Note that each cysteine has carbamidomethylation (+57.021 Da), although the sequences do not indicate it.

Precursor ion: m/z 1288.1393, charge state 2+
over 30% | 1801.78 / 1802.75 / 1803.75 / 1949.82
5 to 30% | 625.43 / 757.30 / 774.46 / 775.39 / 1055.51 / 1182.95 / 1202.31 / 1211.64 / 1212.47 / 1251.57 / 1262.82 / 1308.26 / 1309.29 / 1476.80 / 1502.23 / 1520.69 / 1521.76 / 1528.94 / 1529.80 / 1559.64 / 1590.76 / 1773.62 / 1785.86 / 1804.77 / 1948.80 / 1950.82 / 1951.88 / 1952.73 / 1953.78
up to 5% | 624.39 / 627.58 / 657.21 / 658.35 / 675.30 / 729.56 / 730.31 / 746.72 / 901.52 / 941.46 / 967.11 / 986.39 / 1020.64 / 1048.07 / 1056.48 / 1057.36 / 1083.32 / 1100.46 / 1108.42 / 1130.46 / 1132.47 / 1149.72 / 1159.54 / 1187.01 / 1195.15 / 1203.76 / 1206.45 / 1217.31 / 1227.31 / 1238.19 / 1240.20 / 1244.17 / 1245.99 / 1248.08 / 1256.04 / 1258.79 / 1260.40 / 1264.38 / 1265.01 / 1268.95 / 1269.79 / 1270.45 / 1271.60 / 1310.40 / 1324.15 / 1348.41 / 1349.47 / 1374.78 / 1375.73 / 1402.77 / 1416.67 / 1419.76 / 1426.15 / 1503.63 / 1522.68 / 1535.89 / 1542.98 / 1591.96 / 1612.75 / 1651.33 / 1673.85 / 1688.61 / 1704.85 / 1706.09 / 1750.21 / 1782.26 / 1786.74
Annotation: {"624.39": "y_6", "757.30": "b_7-NH3", "774.46": "b_7", "986.39": "b_9", "1055.51": "y_11", "1056.48": "y_11 iso1", "1100.46": "b_10", "1211.64": "y_13", "1212.47": "y_13 iso1", "1374.78": "y_14", "1503.63": "b_14-NH3", "1520.69": "b_14", "1801.78": "y_18", "1948.80": "y_19", "1951.88": "b_19", "1952.73": "b_19 iso1"}
Best hit: VSQQALFPDNTYGVDSGGDPAVIPK, fairly confident, 90%
Chemical formula: C114H175N29O39; Calculated mass: 2574.2602 Da; Share of listed intensity explained: 22%; Bond coverage: 8 of 24; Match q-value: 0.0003; Order taken from the database: V1-L6, P8-D9, G13-V14, D15-D19, P20-K25

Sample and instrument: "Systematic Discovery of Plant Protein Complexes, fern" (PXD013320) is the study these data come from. The sample under study is from Ceratopteris richardii. Sample conditions: run type: fraction series; material: frond extract; extract: native extract, size exclusion chromatography. Proteins were proteolysed with trypsin. Instrument = Orbitrap Fusion. Fragments were measured at unit resolution, so match them within 0.5 m/z.